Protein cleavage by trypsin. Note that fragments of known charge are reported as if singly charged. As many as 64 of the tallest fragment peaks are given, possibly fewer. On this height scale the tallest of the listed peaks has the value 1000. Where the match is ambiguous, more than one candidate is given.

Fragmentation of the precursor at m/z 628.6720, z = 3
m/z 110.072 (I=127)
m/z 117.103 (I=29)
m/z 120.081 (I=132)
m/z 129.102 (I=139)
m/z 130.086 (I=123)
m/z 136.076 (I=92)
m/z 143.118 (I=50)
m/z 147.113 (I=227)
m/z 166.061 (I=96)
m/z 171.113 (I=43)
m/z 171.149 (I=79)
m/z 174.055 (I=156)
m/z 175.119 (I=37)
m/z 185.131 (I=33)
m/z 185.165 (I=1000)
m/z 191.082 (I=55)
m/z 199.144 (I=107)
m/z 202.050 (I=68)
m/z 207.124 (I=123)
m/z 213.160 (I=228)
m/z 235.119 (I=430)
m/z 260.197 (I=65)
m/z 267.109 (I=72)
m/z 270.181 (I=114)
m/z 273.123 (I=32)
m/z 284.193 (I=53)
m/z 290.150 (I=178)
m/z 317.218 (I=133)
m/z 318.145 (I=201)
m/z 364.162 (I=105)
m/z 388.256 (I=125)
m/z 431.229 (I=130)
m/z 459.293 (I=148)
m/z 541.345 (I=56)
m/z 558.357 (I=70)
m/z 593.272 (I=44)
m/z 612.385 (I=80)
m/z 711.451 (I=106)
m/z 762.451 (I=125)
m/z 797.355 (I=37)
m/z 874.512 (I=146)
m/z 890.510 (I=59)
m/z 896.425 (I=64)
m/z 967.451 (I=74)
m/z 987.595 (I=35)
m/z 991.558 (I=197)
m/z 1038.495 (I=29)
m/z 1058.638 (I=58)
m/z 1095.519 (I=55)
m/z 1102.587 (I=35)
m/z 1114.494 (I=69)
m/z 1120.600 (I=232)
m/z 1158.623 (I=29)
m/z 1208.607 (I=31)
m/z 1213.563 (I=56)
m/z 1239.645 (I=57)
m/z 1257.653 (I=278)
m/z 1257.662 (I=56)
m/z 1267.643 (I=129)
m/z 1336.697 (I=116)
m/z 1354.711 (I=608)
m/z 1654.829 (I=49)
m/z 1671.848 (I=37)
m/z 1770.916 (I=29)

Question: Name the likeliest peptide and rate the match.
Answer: LVW[Dioxidation]VPHETQGFVAAGIK (prob. 0.90)

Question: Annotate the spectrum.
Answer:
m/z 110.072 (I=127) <immonium H>
m/z 117.103 (I=29) <?>
m/z 120.081 (I=132) <immonium F>
m/z 129.102 (I=139) <y1-H2O>
m/z 130.086 (I=123) <y1-NH3>
m/z 136.076 (I=92) <?>
m/z 143.118 (I=50) <VA-CO internal>
m/z 147.113 (I=227) <y1>
m/z 166.061 (I=96) <?>
m/z 171.113 (I=43) <VA internal>
m/z 171.149 (I=79) <?>
m/z 174.055 (I=156) <?>
m/z 175.119 (I=37) <?>
m/z 185.131 (I=33) <?>
m/z 185.165 (I=1000) <a2>
m/z 191.082 (I=55) <?>
m/z 199.144 (I=107) <?>
m/z 202.050 (I=68) <?>
m/z 207.124 (I=123) <PH-CO internal>
m/z 213.160 (I=228) <b2>
m/z 235.119 (I=430) <PH internal>
m/z 260.197 (I=65) <y2>
m/z 267.109 (I=72) <HE internal>
m/z 270.181 (I=114) <?>
m/z 273.123 (I=32) <?>
m/z 284.193 (I=53) <?>
m/z 290.150 (I=178) <VW[Dioxidation]-CO internal>
m/z 317.218 (I=133) <y3>
m/z 318.145 (I=201) <VW[Dioxidation] internal>
m/z 364.162 (I=105) <PHE internal>
m/z 388.256 (I=125) <y4>
m/z 431.229 (I=130) <b3>
m/z 459.293 (I=148) <y5>
m/z 541.345 (I=56) <?>
m/z 558.357 (I=70) <y6>
m/z 593.272 (I=44) <PHETQ internal>
m/z 612.385 (I=80) <?>
m/z 711.451 (I=106) <?>
m/z 762.451 (I=125) <y8>
m/z 797.355 (I=37) <?>
m/z 874.512 (I=146) <?>
m/z 890.510 (I=59) <y9>
m/z 896.425 (I=64) <?>
m/z 967.451 (I=74) <?>
m/z 987.595 (I=35) <?>
m/z 991.558 (I=197) <y10>
m/z 1038.495 (I=29) <?>
m/z 1058.638 (I=58) <?>
m/z 1095.519 (I=55) <?>
m/z 1102.587 (I=35) <y11-H2O>
m/z 1114.494 (I=69) <?>
m/z 1120.600 (I=232) <y11>
m/z 1158.623 (I=29) <?>
m/z 1208.607 (I=31) <?>
m/z 1213.563 (I=56) <?>
m/z 1239.645 (I=57) <y12-H2O>
m/z 1257.653 (I=278) <?>
m/z 1257.662 (I=56) <y12>
m/z 1267.643 (I=129) <?>
m/z 1336.697 (I=116) <y13-H2O>
m/z 1354.711 (I=608) <y13>
m/z 1654.829 (I=49) <y15-NH3>
m/z 1671.848 (I=37) <y15>
m/z 1770.916 (I=29) <y16>

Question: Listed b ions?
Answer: b2 and b3.

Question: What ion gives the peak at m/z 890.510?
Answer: m/z 890.510: y9, the last 9 residues (QGFVAAGIK), charge 1+.

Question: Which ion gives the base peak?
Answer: mz=185.165; ion=a2; description=the first 2 residues (LV), charge 1+, minus CO

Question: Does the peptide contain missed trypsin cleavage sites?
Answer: Missed cleavages: none.